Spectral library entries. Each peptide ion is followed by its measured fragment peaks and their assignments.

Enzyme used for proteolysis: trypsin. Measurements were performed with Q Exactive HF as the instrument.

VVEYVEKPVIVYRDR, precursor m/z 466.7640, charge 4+
768.928	24 y12²⁺
763.359	40
687.391	27 y11²⁺
637.860	54 y10²⁺
573.340	40 y9²⁺
555.968	18 y13³⁺
549.964	63
512.954	27 y12³⁺
509.293	100 y8²⁺
442.273	46
265.117	30
240.133	7
235.143	7
229.117	41 internal VE
201.123	70 internal VE-CO
199.180	19
199.143	7 b2
185.164	33
185.128	7
175.118	59 y1
173.128	18
171.149	73 a2
171.112	7
157.133	16
147.112	7
143.117	59
Probability: 0.99

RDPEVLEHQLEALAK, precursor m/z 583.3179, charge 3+
937.486	30
839.420	61 b7
709.353	100 b12²⁺
673.835	53 b11²⁺
644.393	9 y6
597.293	18 b5
577.973	20
577.642	9 precursor-NH3³⁺
552.773	59 b9²⁺
549.274	20
498.228	8 b4
488.742	17 b8²⁺
455.258	41 y8²⁺
272.134	23 b2
227.174	10
218.149	32 y2
215.138	8
201.122	9 y2-NH3
200.138	8 y2-H2O
199.179	54
185.164	38
175.118	44
171.112	8
147.112	52 y1
Probability: 0.99